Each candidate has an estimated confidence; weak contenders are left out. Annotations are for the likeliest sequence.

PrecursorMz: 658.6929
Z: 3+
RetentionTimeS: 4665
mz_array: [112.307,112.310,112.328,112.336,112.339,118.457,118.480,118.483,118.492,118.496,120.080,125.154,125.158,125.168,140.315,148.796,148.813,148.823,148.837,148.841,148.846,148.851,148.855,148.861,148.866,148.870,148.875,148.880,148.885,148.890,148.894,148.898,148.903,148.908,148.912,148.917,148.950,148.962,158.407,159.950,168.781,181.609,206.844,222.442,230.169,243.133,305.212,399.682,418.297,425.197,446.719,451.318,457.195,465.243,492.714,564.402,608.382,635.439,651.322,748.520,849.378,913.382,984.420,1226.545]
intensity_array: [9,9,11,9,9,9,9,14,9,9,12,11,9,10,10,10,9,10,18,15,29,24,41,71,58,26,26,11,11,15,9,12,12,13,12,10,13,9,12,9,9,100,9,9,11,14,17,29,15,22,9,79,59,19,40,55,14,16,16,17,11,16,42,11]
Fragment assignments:
* 451.318 = y1 +K[+304.2071]
* 564.402 = y2 +L
* 635.439 = y3 +A
* 748.520 = y4 +L
* 465.243 = b1 +[+304.2071]-C[+57.0215]
* 651.322 = b2 +W
* 913.382 = b4 +M[+15.9949]D
* 984.420 = b5 +A
* 1226.545 = b7 +LE
* 305.212 = tag ion
Leading candidate: [+304.2071]-C[+57.0215]WM[+15.9949]DALELALK[+304.2071]
Confidence: 99%
Alternatives: none
Modified residues: a TMTpro tag on the N-terminus, carbamidomethylation on C1, oxidation on M3 and a TMTpro tag on K11; Molecular formula: C76[13C]14H146N16[15N]4O24S2; Monoisotopic mass: 1973.0611 Da; Error: -2.2 ppm; Share of listed intensity explained: 23%; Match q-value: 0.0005; Neutral mass: 1973.057 Da; Order not fixed by the main ion series: M3-D4, L6-E7

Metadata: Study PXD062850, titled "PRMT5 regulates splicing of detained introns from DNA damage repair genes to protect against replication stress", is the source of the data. Species of origin: Homo sapiens. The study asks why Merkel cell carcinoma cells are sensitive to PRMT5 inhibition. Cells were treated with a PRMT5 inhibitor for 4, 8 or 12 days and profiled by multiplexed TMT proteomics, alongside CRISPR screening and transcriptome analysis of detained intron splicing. Recorded for this sample: material: Merkel cell carcinoma cells. Protease for the digest: trypsin. Instrument: Orbitrap Eclipse (fragmentation by HCD).